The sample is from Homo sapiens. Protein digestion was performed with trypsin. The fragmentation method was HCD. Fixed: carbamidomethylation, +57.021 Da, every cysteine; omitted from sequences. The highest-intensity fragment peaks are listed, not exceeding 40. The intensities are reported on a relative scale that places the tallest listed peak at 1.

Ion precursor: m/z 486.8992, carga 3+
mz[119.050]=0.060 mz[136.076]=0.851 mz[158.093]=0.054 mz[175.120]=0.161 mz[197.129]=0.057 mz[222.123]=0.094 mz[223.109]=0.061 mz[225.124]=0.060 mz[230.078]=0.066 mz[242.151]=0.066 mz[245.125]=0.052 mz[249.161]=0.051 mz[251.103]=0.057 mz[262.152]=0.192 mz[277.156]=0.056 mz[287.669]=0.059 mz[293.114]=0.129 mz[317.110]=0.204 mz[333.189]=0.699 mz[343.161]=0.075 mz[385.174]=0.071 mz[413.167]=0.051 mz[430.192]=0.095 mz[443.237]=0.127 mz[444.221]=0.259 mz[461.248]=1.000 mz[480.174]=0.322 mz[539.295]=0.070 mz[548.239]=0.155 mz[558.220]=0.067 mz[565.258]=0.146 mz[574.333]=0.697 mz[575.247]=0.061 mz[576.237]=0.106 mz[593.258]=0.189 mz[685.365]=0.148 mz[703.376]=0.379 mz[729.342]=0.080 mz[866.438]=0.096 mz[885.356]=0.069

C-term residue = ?
Residue: arginine (R).

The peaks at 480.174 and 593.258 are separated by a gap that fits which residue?
Measured gap 113.084 versus residue mass 113.084: a match to leucine or isoleucine (L/I).

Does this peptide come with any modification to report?
The answer is no.

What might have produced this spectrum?
YSNDLYELQASR
Estimated probability: 99%

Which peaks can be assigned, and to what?
136.076: Y immonium
158.093: y1-NH3+
175.120: y1+
222.123: y4-H2O++
223.109: a2+
230.078: int. ND
242.151: int. LQ
245.125: y2-NH3+
249.161: int. LY-CO
251.103: b2+
262.152: y2+
277.156: int. LY
287.669: y5++
293.114: int. YE
317.110: int. SND
333.189: y3+
343.161: int. NDL
430.192: int. SNDL
443.237: y4-H2O+
444.221: y4-NH3+
461.248: y4+
480.174: b4+
574.333: y5+
575.247: b5-H2O+
576.237: b5-NH3+
593.258: b5+
685.365: y6-H2O+
703.376: y6+
866.438: y7+

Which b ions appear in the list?
b2, b4 and b5.

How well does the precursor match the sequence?
theoretical_mz=486.9002; error=-2.0 ppm.

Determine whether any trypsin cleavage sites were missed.
No.

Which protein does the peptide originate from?
Host cell factor 1 (HCFC1, P51610), residues 106 to 117.